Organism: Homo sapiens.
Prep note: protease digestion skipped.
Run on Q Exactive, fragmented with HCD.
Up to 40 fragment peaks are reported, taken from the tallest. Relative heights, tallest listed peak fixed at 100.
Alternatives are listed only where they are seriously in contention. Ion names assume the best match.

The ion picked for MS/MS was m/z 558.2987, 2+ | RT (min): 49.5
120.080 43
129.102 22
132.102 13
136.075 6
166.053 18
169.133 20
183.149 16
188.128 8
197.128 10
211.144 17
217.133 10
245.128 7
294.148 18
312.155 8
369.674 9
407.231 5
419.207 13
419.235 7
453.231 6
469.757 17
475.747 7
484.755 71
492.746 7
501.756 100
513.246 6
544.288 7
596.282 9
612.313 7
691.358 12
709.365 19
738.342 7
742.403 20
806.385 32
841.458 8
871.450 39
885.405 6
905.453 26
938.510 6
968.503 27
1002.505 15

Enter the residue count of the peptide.
9 residues long.

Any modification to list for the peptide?
Yes. The peptide carries the following: oxidation on M9.

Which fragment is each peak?
166.053 y1, 294.148 y2, 407.231 y3, 544.288 y4, 691.358 y5, 806.385 y6, 905.453 y7, 453.231 y7(2+), 1002.505 y8, 501.756 y8(2+), 211.144 b2, 709.365 b6, 841.458 y7-CH4SO, 938.510 y8-CH4SO, 469.757 y8-CH4SO(2+), 492.746 y8-H2O(2+), 183.149 a2, 169.133 int(PV-CO), 197.128 int(PV), 312.155 int(PVD), 513.246 int(DFHI), 596.282 int(PVDFH), 120.080 immonium F

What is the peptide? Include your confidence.
LPVDFHIKM(+15.99)
Conf.: 99%
Likely co-fragmented peptide: FPEERPEVL (2+), giving 132.102 y1, 245.128 b2, 742.403 y6, 871.450 y7, 885.405 b7, 968.503 y8